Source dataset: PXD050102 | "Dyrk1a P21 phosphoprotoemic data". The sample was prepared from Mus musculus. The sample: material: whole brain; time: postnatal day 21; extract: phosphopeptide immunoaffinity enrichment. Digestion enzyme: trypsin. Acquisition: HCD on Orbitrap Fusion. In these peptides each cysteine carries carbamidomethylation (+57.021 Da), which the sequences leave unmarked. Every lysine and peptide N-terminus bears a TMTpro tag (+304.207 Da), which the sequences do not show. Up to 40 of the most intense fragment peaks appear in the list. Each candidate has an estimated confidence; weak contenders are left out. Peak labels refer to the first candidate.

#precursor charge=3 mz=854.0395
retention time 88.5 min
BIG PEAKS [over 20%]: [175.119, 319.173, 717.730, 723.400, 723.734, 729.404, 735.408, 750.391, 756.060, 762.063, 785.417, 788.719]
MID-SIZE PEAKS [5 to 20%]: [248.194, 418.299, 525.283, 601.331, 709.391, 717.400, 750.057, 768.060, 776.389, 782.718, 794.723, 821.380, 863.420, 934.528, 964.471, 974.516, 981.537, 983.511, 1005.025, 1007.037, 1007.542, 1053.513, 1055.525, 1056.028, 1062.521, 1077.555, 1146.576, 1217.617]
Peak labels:
m/z 175.119: y1 +R
m/z 319.173: y3 +GS
m/z 776.389: y8
m/z 863.420: y9 +S
m/z 964.471: y10 +T
m/z 1077.555: y11 +L
m/z 418.299: b1 +L
m/z 1146.576: y12-98
m/z 1217.617: y13-98
m/z 821.380: parent-98^3
What it could be:
#1 LS(ph)RS(ph)RT(ph)AS(ph)LTSAASIDGSR	95%
Modified residues: phosphorylation on S2, phosphorylation on S4, phosphorylation on T6 and phosphorylation on S8
Calculated mass: 2559.0858 Da
Mass error: +4.2 ppm
Bonds covered: 7 of 18
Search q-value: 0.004
Source protein: Protein NDRG2 (Ndrg2, Q9QYG0)
Location: 325-343
Organism: Mus musculus